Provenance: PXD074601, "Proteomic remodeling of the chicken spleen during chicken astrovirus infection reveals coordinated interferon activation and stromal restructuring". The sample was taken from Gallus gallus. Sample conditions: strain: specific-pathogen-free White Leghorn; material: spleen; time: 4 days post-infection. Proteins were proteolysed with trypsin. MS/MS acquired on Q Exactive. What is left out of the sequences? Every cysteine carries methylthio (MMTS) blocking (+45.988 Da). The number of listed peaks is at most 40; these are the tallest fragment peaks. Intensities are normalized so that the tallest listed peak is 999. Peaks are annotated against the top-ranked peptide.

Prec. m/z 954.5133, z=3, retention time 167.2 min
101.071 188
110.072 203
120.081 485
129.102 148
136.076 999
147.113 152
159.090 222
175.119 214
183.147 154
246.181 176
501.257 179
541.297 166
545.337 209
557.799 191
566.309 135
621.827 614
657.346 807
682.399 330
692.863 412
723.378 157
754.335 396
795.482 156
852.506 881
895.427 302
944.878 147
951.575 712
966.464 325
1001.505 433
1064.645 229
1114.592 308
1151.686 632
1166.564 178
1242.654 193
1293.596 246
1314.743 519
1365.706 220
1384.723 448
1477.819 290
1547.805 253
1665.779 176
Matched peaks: 101.071 -> imm Q; 110.072 -> imm H; 120.081 -> imm F; 136.076 -> imm Y; 175.119 -> y1; 501.257 -> b9(2+); 545.337 -> y5; 557.799 -> b10(2+); 621.827 -> b11(2+); 657.346 -> b12(2+); 682.399 -> y6; 692.863 -> b13(2+); 795.482 -> y7; 852.506 -> y8; 951.575 -> y9; 1001.505 -> b9; 1114.592 -> b10; 1151.686 -> y11; 1242.654 -> b11; 1314.743 -> y12; 1384.723 -> b13; 1477.819 -> y13; 1547.805 -> b14
Match: AALERPFTDLQAAYYSIVGLHSLGLR
Confidence: 99%
Close rivals: none
Mods: none | Molecular formula: C131H205N35O37 | Mass error: -1.9 ppm | Bond coverage: 13 of 25 | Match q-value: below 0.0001 | Residues whose order the peaks leave open: A1-D9, S16-I17, S22-L25